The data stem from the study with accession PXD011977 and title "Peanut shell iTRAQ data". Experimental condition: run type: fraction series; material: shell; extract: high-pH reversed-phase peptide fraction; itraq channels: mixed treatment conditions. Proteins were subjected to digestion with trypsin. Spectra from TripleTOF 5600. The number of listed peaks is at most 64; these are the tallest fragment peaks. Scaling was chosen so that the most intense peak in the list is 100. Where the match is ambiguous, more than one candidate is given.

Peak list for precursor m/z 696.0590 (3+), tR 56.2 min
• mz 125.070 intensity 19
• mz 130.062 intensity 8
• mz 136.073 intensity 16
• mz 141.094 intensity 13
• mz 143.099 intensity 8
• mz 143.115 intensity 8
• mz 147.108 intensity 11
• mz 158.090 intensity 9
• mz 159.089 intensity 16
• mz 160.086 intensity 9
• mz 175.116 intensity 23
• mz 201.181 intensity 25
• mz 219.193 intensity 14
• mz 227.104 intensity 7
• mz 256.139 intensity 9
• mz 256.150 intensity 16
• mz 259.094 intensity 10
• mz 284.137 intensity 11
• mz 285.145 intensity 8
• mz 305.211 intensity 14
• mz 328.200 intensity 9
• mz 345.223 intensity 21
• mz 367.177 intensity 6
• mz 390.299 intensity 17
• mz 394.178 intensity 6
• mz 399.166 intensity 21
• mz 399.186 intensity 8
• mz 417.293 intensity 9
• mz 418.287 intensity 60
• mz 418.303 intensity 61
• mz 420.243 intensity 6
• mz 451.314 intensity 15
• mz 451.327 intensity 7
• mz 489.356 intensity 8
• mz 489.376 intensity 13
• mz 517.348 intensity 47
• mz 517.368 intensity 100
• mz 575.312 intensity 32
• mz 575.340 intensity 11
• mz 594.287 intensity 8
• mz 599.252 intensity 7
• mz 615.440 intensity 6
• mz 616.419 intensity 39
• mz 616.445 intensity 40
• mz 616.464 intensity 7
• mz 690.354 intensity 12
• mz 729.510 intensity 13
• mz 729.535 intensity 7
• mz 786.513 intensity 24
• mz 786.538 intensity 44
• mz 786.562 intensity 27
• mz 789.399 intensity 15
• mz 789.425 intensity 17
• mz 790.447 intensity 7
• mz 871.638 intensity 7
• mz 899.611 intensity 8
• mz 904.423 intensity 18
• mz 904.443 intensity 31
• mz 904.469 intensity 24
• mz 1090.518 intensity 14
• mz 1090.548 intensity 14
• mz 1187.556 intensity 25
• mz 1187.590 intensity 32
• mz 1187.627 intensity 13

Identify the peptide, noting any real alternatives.
[iTRAQ8plex]-LVVLGIPWDVDTEGLR - confident, 99%

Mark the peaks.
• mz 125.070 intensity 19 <?>
• mz 130.062 intensity 8 <?>
• mz 136.073 intensity 16 <?>
• mz 141.094 intensity 13 <?>
• mz 143.099 intensity 8 <?>
• mz 143.115 intensity 8 <?>
• mz 147.108 intensity 11 <?>
• mz 158.090 intensity 9 <y1-NH3>
• mz 159.089 intensity 16 <immonium W>
• mz 160.086 intensity 9 <?>
• mz 175.116 intensity 23 <y1>
• mz 201.181 intensity 25 <?>
• mz 219.193 intensity 14 <?>
• mz 227.104 intensity 7 <?>
• mz 256.139 intensity 9 <?>
• mz 256.150 intensity 16 <?>
• mz 259.094 intensity 10 <?>
• mz 284.137 intensity 11 <int. PW>
• mz 285.145 intensity 8 <?>
• mz 305.211 intensity 14 <cleaved tag>
• mz 328.200 intensity 9 <y3-NH3>
• mz 345.223 intensity 21 <y3>
• mz 367.177 intensity 6 <?>
• mz 390.299 intensity 17 <a1>
• mz 394.178 intensity 6 <?>
• mz 399.166 intensity 21 <int. PWD>
• mz 399.186 intensity 8 <?>
• mz 417.293 intensity 9 <?>
• mz 418.287 intensity 60 <?>
• mz 418.303 intensity 61 <b1>
• mz 420.243 intensity 6 <?>
• mz 451.314 intensity 15 <?>
• mz 451.327 intensity 7 <?>
• mz 489.356 intensity 8 <?>
• mz 489.376 intensity 13 <a2>
• mz 517.348 intensity 47 <?>
• mz 517.368 intensity 100 <b2>
• mz 575.312 intensity 32 <y5>
• mz 575.340 intensity 11 <?>
• mz 594.287 intensity 8 <y10++>
• mz 599.252 intensity 7 <?>
• mz 615.440 intensity 6 <?>
• mz 616.419 intensity 39 <?>
• mz 616.445 intensity 40 <b3>
• mz 616.464 intensity 7 <?>
• mz 690.354 intensity 12 <y6>
• mz 729.510 intensity 13 <b4>
• mz 729.535 intensity 7 <?>
• mz 786.513 intensity 24 <?>
• mz 786.538 intensity 44 <b5>
• mz 786.562 intensity 27 <?>
• mz 789.399 intensity 15 <y7>
• mz 789.425 intensity 17 <?>
• mz 790.447 intensity 7 <?>
• mz 871.638 intensity 7 <?>
• mz 899.611 intensity 8 <b6>
• mz 904.423 intensity 18 <?>
• mz 904.443 intensity 31 <y8>
• mz 904.469 intensity 24 <?>
• mz 1090.518 intensity 14 <y9>
• mz 1090.548 intensity 14 <?>
• mz 1187.556 intensity 25 <y10>
• mz 1187.590 intensity 32 <?>
• mz 1187.627 intensity 13 <?>

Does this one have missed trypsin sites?
No missed sites.